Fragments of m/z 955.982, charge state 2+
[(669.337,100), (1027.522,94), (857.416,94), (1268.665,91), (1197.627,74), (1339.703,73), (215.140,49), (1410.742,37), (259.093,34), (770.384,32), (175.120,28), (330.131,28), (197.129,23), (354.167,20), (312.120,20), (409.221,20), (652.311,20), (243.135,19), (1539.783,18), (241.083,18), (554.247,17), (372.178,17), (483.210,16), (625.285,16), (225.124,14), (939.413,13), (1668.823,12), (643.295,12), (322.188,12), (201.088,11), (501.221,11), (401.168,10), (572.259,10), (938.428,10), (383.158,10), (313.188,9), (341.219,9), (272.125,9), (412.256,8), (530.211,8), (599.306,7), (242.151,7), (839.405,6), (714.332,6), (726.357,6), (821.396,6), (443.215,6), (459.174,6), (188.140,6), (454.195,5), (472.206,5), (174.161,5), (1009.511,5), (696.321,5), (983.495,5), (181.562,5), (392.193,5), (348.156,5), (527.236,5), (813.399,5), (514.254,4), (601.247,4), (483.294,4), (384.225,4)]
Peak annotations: 669.337: y5+; 1027.522: y8+; 857.416: y7+; 1268.665: y10+; 1197.627: y9+; 1339.703: y11+; 215.140: a2+; 1410.742: y12+; 259.093: internal-EE; 770.384: y6+; 175.120: y1+; 330.131: internal-EEA; 354.167: b3-H2O+; 312.120: internal-EEA-H2O; 409.221: y3+; 652.311: y5-NH3+; 243.135: b2+; 1539.783: y13+; 241.083: internal-EE-H2O; 554.247: b5-H2O+; 372.178: b3+; 483.210: b4-H2O+; 625.285: b6-H2O+; 225.124: b2-H2O+; 1668.823: y14+; 643.295: b6+; 322.188: y2+; 201.088: internal-EA; 501.221: b4+; 401.168: internal-EEAA; 572.259: b5+; 313.188: internal-AAK[+42.0106]; 341.219: internal-K[+42.0106]K[+42.0106]; 272.125: internal-EAA; 412.256: internal-AK[+42.0106]K[+42.0106]; 242.151: internal-AK[+42.0106]; 839.405: y7-H2O+; 714.332: b7+; 443.215: internal-IEEA; 1009.511: y8-H2O+; 696.321: b7-H2O+; 392.193: y3-NH3+; 348.156: internal-PYS; 483.294: internal-AAK[+42.0106]K[+42.0106]; 384.225: internal-AAAK[+42.0106]
Suggested sequence: EIEEAAAK[+42.0106]K[+42.0106]STPYSFR, highly likely
Modified residues: acetylation on K8 and acetylation on K9
Elemental formula: C85H131N21O29
Share of listed intensity explained: 89%
Cleavages seen: 13 of 15
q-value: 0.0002
Protein's organism: Saccharomyces cerevisiae
Order not fixed by the main ion series: E1-I2, P12-Y13

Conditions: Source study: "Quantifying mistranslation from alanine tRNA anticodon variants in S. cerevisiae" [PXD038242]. The sample material stems from Saccharomyces cerevisiae. The sample: material: cells; medium: medium lacking leucine and uracil. Protease: trypsin. Peptides were fragmented with HCD and the spectra were recorded on Orbitrap Eclipse.